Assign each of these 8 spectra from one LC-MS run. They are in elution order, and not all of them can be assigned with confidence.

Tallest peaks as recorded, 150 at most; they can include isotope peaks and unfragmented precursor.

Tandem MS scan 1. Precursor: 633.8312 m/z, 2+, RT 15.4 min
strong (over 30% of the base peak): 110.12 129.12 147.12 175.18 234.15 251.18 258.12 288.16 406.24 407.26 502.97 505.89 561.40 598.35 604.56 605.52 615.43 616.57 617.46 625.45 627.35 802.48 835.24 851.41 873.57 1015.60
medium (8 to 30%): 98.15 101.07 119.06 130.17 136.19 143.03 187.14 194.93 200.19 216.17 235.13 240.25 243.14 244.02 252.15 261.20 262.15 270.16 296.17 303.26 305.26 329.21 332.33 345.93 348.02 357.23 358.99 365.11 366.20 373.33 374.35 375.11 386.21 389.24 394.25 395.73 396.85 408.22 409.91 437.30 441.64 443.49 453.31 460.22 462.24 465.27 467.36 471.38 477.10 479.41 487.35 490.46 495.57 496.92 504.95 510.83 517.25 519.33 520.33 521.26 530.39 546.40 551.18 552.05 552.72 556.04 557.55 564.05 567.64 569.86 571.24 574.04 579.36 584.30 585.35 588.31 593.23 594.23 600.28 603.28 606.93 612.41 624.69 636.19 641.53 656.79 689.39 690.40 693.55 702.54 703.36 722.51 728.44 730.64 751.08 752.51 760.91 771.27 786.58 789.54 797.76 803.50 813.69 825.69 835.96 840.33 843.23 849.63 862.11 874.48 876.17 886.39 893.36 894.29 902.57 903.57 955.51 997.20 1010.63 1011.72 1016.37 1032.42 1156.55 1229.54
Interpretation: AGQHALQVASER, probability 0.98
Fragment assignments:
- a2, 101.07
- H immonium, 110.12
- b2, 129.12
- y1, 175.18
- b3-NH3, 240.25
- b4, 394.25
- a5 or y8++, 437.30
- y4, 462.24
- b5, 465.27
- y9++, 505.89
- y5, 561.40
- y11++, 598.35
- y6, 689.39
- y7, 802.48
- y7 13C, 803.50
- y8, 873.57
- y8 13C, 874.48
- y9, 1010.63
- y9 13C, 1011.72

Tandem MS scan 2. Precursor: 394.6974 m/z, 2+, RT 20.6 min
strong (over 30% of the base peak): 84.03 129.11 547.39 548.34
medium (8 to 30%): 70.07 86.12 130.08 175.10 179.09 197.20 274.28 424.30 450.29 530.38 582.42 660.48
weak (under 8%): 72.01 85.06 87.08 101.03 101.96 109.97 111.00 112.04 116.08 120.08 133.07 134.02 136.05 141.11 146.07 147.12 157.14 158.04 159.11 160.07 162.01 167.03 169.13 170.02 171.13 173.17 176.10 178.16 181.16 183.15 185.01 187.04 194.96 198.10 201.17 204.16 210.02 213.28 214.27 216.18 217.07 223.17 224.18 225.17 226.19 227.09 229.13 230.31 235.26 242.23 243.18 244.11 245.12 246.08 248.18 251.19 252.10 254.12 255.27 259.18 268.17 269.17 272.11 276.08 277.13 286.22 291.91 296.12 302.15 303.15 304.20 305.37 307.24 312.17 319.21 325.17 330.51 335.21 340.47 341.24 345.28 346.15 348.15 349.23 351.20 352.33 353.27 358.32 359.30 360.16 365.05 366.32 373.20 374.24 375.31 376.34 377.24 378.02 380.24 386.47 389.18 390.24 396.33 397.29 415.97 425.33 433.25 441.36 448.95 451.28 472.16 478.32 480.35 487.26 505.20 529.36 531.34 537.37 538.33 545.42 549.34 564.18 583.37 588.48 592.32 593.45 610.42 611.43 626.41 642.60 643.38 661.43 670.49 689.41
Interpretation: no confident match

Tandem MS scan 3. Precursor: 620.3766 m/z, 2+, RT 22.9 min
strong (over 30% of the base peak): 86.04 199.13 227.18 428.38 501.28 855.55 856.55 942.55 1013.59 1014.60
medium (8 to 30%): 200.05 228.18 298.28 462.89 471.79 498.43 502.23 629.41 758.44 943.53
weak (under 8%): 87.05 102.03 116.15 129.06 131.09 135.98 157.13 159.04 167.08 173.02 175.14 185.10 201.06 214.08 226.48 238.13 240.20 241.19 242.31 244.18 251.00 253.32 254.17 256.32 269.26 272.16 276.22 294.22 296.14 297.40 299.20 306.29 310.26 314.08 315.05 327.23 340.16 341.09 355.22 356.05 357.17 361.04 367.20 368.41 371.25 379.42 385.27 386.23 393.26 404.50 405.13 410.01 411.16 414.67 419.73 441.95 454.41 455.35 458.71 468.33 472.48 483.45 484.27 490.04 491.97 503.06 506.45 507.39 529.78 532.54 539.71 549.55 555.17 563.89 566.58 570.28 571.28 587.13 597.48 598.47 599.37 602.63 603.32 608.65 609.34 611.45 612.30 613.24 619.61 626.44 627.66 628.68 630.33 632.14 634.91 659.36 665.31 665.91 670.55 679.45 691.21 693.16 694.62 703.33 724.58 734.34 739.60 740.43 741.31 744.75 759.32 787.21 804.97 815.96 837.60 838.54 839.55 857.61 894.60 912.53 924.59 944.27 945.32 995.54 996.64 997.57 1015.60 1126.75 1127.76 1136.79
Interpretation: no peptide assigned

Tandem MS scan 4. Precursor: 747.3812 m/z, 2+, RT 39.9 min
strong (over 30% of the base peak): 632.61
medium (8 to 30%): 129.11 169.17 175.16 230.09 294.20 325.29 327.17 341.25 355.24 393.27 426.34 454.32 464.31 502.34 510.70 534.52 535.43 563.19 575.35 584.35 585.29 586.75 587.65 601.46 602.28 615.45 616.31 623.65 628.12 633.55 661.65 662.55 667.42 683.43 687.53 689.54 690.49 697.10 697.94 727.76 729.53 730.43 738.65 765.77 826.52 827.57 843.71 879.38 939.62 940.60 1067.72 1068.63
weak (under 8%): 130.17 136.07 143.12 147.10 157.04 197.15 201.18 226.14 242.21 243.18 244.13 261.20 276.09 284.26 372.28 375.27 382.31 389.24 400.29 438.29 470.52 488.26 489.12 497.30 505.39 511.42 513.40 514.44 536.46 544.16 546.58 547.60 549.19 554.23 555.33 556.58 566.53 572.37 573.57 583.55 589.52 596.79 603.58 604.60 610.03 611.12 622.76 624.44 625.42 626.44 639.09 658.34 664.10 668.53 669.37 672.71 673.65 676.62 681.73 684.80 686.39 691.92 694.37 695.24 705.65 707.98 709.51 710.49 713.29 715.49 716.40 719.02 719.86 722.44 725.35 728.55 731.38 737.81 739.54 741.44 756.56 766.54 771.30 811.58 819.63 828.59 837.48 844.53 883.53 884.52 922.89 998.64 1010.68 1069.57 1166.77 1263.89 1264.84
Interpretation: unassigned

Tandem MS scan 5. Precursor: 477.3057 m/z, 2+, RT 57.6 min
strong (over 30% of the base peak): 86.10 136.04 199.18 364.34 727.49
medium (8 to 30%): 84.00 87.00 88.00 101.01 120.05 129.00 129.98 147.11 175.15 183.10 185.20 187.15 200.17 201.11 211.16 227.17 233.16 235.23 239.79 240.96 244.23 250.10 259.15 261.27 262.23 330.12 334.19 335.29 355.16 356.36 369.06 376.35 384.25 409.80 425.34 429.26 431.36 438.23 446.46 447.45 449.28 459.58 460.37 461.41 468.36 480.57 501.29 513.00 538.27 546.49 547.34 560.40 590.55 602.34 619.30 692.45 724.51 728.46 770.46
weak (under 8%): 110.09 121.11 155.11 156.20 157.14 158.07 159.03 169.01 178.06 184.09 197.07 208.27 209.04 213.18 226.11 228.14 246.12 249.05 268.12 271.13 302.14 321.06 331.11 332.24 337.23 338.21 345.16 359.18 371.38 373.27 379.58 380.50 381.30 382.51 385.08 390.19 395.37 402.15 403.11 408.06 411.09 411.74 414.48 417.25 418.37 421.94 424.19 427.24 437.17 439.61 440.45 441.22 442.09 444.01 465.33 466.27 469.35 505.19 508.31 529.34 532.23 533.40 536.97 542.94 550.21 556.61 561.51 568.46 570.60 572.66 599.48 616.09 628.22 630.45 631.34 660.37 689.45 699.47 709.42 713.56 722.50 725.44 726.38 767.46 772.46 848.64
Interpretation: unassigned

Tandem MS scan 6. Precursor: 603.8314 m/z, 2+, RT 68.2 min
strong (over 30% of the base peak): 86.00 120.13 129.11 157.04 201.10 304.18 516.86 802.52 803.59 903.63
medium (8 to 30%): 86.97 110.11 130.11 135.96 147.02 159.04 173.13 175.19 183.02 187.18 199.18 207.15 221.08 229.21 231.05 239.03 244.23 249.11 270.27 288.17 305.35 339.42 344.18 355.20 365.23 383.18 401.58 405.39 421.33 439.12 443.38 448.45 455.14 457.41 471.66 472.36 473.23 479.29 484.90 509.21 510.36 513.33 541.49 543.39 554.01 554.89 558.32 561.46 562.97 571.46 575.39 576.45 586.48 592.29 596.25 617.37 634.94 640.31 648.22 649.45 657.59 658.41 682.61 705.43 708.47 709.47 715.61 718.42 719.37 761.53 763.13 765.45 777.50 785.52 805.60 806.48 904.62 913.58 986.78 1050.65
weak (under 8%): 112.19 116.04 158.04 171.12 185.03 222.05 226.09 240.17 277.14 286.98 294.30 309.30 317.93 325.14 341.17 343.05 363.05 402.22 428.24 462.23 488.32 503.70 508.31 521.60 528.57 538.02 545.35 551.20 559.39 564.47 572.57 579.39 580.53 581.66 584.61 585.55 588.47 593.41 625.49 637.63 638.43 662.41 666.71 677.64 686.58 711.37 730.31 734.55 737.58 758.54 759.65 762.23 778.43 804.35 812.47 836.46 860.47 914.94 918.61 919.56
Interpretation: GVM(ox)TPLLNAFK, probability 0.99
Fragment assignments:
- L/I immonium, 86.00
- F immonium, 120.13
- a2, 129.11
- y1, 147.02
- b2, 157.04
- y2-NH3, 277.14
- y2, 294.30
- b3, 304.18
- y3, 365.23
- b4, 405.39
- y4-NH3, 462.23
- y4, 479.29
- y10++ or y5-NH3, 575.39
- y5, 592.29
- y6, 705.43
- y7, 802.52
- y7 13C, 803.59
- y8, 903.63
- y8 13C, 904.62
- b9, 913.58
- y9, 1050.65

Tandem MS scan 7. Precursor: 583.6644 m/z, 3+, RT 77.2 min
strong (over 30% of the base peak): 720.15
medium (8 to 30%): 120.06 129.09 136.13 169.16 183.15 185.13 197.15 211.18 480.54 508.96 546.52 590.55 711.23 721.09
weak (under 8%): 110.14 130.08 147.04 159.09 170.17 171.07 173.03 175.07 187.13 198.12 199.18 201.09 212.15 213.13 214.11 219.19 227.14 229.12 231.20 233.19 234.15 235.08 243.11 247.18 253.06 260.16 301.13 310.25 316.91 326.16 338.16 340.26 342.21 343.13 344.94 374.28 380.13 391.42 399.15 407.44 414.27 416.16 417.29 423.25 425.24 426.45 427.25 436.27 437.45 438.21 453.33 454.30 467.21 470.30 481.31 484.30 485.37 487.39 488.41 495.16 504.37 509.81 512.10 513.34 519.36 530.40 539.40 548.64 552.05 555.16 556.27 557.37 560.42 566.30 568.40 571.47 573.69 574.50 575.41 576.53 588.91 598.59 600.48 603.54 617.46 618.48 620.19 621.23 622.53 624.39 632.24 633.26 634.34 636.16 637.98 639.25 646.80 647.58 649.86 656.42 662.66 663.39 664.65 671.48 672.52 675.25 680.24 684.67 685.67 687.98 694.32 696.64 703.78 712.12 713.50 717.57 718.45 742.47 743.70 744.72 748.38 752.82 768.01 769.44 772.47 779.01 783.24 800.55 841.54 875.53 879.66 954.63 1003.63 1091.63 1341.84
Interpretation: unassigned

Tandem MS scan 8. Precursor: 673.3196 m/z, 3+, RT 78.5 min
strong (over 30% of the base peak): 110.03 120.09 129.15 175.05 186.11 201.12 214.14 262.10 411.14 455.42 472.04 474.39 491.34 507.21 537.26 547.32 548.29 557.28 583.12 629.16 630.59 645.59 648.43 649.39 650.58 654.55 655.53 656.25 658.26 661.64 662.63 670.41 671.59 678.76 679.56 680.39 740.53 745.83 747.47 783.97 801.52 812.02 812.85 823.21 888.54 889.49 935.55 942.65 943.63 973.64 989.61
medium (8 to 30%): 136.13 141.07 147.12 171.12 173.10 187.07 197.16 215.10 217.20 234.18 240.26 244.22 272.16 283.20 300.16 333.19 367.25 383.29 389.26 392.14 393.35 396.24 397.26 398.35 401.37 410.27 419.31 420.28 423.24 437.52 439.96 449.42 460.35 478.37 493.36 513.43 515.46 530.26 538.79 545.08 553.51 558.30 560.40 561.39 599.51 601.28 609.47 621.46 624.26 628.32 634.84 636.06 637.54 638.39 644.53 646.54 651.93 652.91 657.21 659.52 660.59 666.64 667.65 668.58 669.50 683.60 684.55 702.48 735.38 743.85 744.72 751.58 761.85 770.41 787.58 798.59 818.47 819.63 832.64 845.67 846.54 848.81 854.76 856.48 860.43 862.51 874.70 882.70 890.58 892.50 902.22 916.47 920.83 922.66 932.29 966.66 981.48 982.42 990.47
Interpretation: SSM(ox)EILHNTTSFFNAFR, probability 0.70
Fragment assignments:
- H immonium, 110.03
- F immonium, 120.09
- a2, 147.12
- y1 or b2, 175.05
- y3, 393.35
- y4, 507.21
- b9++, 515.46
- y5, 654.55
- y6, 801.52
- y7, 888.54
- y7 13C, 889.49
- y15++ or b16++, 922.66
- y8, 989.61
- y8 13C, 990.47

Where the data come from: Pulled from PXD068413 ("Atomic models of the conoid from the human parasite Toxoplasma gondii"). The sample was prepared from Toxoplasma gondii. Peptides were generated by digestion with trypsin. MS/MS acquired on Orbitrap Eclipse. MS2 resolution: low (0.5 m/z tolerance).